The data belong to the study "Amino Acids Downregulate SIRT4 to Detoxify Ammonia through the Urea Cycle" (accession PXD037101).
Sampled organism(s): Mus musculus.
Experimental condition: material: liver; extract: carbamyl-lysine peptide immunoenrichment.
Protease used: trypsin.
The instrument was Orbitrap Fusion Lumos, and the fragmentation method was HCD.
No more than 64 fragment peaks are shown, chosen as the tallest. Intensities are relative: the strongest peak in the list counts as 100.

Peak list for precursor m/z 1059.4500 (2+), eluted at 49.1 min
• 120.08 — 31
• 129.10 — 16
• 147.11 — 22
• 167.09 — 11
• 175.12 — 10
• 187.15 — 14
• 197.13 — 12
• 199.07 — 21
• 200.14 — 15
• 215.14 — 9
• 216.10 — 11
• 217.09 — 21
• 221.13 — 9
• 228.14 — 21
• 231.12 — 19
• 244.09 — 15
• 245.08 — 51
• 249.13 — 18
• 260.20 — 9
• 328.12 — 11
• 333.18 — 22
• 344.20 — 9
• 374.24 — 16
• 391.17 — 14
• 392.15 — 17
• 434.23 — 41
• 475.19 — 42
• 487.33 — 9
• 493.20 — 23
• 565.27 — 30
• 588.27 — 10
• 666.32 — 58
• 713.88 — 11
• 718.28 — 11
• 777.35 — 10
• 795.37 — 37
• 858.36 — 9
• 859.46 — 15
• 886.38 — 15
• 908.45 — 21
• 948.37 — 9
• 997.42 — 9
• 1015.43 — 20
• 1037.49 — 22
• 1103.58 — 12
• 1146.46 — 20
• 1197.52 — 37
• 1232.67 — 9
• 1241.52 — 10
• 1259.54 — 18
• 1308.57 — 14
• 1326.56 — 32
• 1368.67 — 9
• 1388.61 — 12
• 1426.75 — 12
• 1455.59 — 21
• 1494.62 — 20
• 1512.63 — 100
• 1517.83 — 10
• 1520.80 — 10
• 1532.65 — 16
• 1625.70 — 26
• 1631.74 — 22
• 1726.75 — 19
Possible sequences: {"N(deam)EFTLGEEC(cam)ELETMTGEK": "confident, 98%"}
Modifications: deamidation on N1 and carbamidomethylation on C9 | Chemical formula: C87H136N20O37S2 | Precursor mass error: +1.8 ppm | Bond coverage: 15 of 17 | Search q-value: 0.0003 | Observed mass: 2116.885 Da
Identified fragments: 147.11 y1 | 333.18 y3 | 434.23 y4 | 565.27 y5 | 666.32 y6 | 795.37 y7 | 908.45 y8 | 1037.49 y9 | 1197.52 y10 | 1326.56 y11 | 1455.59 y12 | 1512.63 y13 | 1625.70 y14 | 1726.75 y15 | 245.08 b2 | 392.15 b3 | 493.20 b4 | 129.10 y1-H2O | 777.35 y7-H2O | 1308.57 y11-H2O | 1494.62 y13-H2O | 475.19 b4-H2O | 588.27 b5-H2O | 217.09 a2 | 187.15 int(TL-CO) | 197.13 int(TL-H2O) | 215.14 int(TL) | 221.13 int(FT-CO) | 231.12 int(FT-H2O) | 249.13 int(FT) | 391.17 int(TMTG) | 120.08 immonium F